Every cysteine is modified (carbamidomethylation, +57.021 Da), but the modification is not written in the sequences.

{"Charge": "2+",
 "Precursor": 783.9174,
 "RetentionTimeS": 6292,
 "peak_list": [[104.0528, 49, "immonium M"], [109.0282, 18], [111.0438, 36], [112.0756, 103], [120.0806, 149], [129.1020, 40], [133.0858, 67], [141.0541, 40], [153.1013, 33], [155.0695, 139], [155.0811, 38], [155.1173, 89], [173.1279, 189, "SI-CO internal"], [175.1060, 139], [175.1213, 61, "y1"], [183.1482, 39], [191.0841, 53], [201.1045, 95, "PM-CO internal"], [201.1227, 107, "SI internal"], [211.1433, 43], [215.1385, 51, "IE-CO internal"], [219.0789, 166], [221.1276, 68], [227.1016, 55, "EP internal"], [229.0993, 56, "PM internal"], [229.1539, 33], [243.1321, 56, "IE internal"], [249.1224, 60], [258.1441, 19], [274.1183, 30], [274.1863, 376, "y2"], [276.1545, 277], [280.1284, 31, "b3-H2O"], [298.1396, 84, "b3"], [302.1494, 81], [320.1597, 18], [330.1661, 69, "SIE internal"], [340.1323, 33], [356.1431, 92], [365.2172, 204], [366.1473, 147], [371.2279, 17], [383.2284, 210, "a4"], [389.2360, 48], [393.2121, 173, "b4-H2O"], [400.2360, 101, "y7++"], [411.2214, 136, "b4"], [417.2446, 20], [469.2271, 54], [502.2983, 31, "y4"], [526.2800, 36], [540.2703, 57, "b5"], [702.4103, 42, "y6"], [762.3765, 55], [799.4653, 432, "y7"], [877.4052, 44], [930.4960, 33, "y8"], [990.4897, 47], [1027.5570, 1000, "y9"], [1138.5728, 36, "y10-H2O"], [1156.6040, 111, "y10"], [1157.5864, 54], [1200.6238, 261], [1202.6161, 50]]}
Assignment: [Gln->pyro-Glu]-QVSIEPMPSLLDVR 99%
Precursor error: +5.0 ppm | Intensity explained: 55% | Precursor neutral mass: 1565.820 Da | Residues the ladder does not order: Q1-S3, S9-L10, L11-D12

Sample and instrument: This sample is of Homo sapiens origin. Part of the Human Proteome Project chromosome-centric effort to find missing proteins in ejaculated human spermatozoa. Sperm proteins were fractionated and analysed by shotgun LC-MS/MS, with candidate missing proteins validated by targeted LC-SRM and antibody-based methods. The sample: material: ejaculated spermatozoa. The digestion used trypsin. Precursor fragmentation: HCD.